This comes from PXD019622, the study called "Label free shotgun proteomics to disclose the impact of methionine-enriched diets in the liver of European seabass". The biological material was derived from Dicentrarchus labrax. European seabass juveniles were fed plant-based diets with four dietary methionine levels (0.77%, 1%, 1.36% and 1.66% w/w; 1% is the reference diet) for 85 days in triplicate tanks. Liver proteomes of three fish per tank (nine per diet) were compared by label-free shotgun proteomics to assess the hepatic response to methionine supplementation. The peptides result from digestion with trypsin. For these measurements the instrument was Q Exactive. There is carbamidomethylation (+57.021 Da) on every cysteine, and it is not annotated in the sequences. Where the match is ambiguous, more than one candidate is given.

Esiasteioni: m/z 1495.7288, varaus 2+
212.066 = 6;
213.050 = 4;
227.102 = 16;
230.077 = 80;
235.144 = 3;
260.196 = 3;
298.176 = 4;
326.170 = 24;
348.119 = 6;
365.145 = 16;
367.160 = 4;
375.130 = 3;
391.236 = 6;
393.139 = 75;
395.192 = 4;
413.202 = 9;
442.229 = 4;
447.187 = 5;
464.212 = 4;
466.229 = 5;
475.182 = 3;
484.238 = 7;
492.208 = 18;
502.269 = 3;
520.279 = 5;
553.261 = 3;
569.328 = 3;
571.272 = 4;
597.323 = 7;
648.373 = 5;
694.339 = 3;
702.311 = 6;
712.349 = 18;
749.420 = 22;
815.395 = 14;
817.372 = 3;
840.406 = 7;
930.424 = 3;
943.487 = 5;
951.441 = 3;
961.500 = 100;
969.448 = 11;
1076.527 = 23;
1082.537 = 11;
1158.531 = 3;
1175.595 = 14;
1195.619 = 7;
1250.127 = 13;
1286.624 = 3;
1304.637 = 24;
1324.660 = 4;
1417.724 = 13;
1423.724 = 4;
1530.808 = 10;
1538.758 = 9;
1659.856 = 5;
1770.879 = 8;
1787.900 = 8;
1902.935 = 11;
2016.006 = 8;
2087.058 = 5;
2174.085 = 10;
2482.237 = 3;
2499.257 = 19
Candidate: DNYVPEVSALDQELIEVDPDTKEMLK
Confidence in the match: 0.99
Modifications: none
Chemical formula: C130H208N30O48S
Calculated monoisotopic mass: 2989.4478 Da
Precursor error: -1.6 ppm
Intensity explained: 82%
Bond coverage: 20 of 25
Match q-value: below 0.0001
Source protein: Small ribosomal subunit protein eS17 (zgc:114188, A0A8P4KQ87)
Measured neutral mass: 2989.443 Da
Peak assignments:
212.066 = 6 (b2-H2O);
213.050 = 4 (b2-NH3);
227.102 = 16 (PE internal);
230.077 = 80 (b2);
235.144 = 3 (unassigned);
260.196 = 3 (y2);
298.176 = 4 (unassigned);
326.170 = 24 (VPE internal);
348.119 = 6 (unassigned);
365.145 = 16 (a3);
367.160 = 4 (unassigned);
375.130 = 3 (b3-H2O);
391.236 = 6 (y3);
393.139 = 75 (b3);
395.192 = 4 (unassigned);
413.202 = 9 (PEVS internal);
442.229 = 4 (PDTK internal);
447.187 = 5 (unassigned);
464.212 = 4 (a4);
466.229 = 5 (unassigned);
475.182 = 3 (b4-NH3);
484.238 = 7 (PEVSA internal);
492.208 = 18 (b4);
502.269 = 3 (y4-H2O);
520.279 = 5 (y4);
553.261 = 3 (unassigned);
569.328 = 3 (unassigned);
571.272 = 4 (PDTKE internal);
597.323 = 7 (PEVSAL internal);
648.373 = 5 (y5);
694.339 = 3 (unassigned);
702.311 = 6 (PDTKEM internal);
712.349 = 18 (unassigned);
749.420 = 22 (y6);
815.395 = 14 (unassigned);
817.372 = 3 (b7);
840.406 = 7 (unassigned);
930.424 = 3 (unassigned);
943.487 = 5 (y8-H2O);
951.441 = 3 (unassigned);
961.500 = 100 (y8);
969.448 = 11 (unassigned);
1076.527 = 23 (y9);
1082.537 = 11 (unassigned);
1158.531 = 3 (unassigned);
1175.595 = 14 (y10);
1195.619 = 7 (unassigned);
1250.127 = 13 (y22²⁺);
1286.624 = 3 (y11-H2O);
1304.637 = 24 (y11);
1324.660 = 4 (unassigned);
1417.724 = 13 (y12);
1423.724 = 4 (unassigned);
1530.808 = 10 (y13);
1538.758 = 9 (unassigned);
1659.856 = 5 (y14);
1770.879 = 8 (y15-NH3);
1787.900 = 8 (y15);
1902.935 = 11 (y16);
2016.006 = 8 (y17);
2087.058 = 5 (y18);
2174.085 = 10 (y19);
2482.237 = 3 (y22-NH3);
2499.257 = 19 (y22)